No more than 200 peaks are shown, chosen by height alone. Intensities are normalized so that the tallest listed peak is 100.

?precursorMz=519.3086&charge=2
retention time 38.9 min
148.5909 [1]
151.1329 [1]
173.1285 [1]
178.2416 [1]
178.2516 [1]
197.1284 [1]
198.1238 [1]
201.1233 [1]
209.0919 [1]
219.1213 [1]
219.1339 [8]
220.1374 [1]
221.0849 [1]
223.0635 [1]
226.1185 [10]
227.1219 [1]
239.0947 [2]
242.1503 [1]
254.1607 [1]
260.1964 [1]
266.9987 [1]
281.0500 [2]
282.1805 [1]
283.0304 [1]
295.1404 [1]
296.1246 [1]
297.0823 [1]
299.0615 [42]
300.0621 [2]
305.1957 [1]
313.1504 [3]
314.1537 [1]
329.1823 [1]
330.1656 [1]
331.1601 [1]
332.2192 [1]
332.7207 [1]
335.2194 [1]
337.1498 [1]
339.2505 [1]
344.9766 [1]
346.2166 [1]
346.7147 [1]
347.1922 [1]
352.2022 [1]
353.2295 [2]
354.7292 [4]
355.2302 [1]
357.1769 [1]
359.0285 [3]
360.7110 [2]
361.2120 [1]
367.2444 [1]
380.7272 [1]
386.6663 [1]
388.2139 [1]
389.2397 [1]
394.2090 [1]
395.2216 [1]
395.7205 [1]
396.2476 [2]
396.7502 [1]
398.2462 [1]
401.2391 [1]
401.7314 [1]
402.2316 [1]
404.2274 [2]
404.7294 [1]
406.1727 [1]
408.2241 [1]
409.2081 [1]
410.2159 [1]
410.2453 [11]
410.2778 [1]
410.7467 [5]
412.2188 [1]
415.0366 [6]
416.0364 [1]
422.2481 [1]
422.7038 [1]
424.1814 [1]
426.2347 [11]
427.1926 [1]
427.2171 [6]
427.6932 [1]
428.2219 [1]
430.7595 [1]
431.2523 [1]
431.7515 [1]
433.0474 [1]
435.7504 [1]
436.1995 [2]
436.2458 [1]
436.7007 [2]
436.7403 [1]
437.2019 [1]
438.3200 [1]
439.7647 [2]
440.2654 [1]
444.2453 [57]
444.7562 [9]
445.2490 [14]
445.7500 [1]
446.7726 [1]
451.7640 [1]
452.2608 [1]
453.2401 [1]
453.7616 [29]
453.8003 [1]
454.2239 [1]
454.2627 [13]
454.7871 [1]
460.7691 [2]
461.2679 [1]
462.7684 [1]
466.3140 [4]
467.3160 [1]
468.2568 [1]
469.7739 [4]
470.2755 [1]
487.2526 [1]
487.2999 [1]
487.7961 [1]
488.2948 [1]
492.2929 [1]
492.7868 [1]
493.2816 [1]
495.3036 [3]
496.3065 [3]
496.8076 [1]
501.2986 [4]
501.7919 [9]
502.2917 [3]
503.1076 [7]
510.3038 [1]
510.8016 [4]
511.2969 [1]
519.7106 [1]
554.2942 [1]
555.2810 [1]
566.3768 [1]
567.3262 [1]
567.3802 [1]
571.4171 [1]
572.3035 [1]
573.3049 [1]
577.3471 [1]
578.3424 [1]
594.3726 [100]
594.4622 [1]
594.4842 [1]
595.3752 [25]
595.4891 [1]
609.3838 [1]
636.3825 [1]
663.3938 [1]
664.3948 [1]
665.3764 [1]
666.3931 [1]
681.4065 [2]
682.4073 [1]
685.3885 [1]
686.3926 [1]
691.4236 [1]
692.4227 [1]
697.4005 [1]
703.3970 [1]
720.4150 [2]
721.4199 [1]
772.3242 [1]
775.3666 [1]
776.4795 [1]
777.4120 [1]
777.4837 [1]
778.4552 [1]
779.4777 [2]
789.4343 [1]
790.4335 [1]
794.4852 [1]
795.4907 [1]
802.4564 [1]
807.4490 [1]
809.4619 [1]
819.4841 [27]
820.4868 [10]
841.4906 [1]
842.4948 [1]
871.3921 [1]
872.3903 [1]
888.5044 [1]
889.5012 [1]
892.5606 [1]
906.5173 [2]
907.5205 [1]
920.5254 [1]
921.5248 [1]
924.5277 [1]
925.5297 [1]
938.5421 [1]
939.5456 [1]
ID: VPRIQPQSL 99%
PTMs: none | Molecular formula: C46H80N14O13 | Bonds covered: 8 of 8 | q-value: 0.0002 | Neutral mass: 1036.603 Da | Order taken from the database: none
What each peak is: 197.1284: b2 | 198.1238: internal-QP-CO | 201.1233: y2-H2O | 219.1339: y2 | 220.1374: y2 isotope | 226.1185: internal-QP | 227.1219: internal-QP isotope | 242.1503: internal-IQ | 254.1607: internal-PR | 295.1404: internal-PQS-H2O | 313.1504: internal-PQS | 314.1537: internal-PQS isotope | 329.1823: y3-H2O | 330.1656: y3-NH3 | 335.2194: b3-H2O | 346.2166: b6²⁺ | 347.1922: y3 | 353.2295: b3 | 367.2444: internal-PRI | 401.2391: b7-H2O²⁺ | 401.7314: b7-NH3²⁺ | 402.2316: b7-NH3²⁺ isotope | 410.2453: b7²⁺ | 410.7467: b7²⁺ isotope | 426.2347: y4-H2O | 427.2171: y4-NH3 | 428.2219: y4-NH3 isotope | 438.3200: a4 | 444.2453: y4 | 444.7562: b8-H2O²⁺ | 445.2490: y4 isotope | 453.7616: b8²⁺ | 454.2627: b8²⁺ isotope | 460.7691: y8-H2O²⁺ | 461.2679: y8-H2O²⁺ isotope | 466.3140: b4 | 467.3160: b4 isotope | 469.7739: y8²⁺ | 470.2755: y8²⁺ isotope | 495.3036: internal-PRIQ | 510.3038: precursor-H2O²⁺ | 554.2942: y5-H2O | 555.2810: y5-NH3 | 566.3768: a5 | 567.3802: a5 isotope | 572.3035: y5 | 573.3049: y5 isotope | 577.3471: b5-NH3 | 594.3726: b5 | 595.3752: b5 isotope | 685.3885: y6 | 686.3926: y6 isotope | 691.4236: b6 | 692.4227: b6 isotope | 720.4150: internal-PRIQPQ | 721.4199: internal-PRIQPQ isotope | 802.4564: b7-NH3 | 819.4841: b7 | 820.4868: b7 isotope | 841.4906: y7 | 842.4948: y7 isotope | 888.5044: b8-H2O | 889.5012: b8-H2O isotope | 906.5173: b8 | 907.5205: b8 isotope | 920.5254: y8-H2O | 938.5421: y8 | 939.5456: y8 isotope

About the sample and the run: The sample was taken from Homo sapiens. Conditions of this sample: material: CD34-enriched hematopoietic progenitor cells from mobilized blood; clinical group: benign (no hematological malignancy); extract: HLA class I peptides (W6/32 immunoaffinity); method: nano-LC-MS/MS, Orbitrap Fusion Lumos, CID, positive. These peptides were analyzed without prior protease digestion. Frag. method: CID.